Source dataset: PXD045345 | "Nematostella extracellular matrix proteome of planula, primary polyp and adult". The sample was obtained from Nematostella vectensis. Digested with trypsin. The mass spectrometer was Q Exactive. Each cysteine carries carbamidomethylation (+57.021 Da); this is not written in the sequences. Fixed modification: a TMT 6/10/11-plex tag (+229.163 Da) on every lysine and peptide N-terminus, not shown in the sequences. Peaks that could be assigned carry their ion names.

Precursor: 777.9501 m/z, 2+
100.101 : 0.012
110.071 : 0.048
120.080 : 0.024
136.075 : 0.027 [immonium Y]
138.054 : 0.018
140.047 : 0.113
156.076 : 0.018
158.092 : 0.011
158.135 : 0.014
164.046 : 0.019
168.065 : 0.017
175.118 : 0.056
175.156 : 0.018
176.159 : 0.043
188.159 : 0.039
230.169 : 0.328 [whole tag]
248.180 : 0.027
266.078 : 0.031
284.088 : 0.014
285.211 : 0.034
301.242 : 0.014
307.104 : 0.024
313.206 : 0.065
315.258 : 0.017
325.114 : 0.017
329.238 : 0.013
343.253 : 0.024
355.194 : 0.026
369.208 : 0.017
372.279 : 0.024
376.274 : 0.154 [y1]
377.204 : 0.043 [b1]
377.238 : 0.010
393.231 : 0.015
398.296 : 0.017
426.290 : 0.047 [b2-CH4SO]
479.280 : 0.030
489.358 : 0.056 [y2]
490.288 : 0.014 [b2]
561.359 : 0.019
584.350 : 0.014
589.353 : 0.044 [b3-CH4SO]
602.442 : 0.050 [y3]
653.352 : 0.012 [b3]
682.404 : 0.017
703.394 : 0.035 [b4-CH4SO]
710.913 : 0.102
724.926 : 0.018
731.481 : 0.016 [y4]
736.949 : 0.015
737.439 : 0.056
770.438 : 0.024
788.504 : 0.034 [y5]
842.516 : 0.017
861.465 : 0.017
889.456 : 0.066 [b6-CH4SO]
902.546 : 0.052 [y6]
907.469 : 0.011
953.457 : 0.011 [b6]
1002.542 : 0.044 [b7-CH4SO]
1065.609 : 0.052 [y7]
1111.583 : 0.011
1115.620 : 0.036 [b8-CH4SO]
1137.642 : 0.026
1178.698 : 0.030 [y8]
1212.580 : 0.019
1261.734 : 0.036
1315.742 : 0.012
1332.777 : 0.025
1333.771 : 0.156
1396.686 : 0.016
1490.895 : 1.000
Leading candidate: M(ox)LYNGELLK [0.99]
Mods: oxidation on M1; Monoisotopic mass: 1553.8893 Da; Share of listed intensity explained: 32%; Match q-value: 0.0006; Measured neutral mass: 1553.886 Da; Stretches of unproven order: none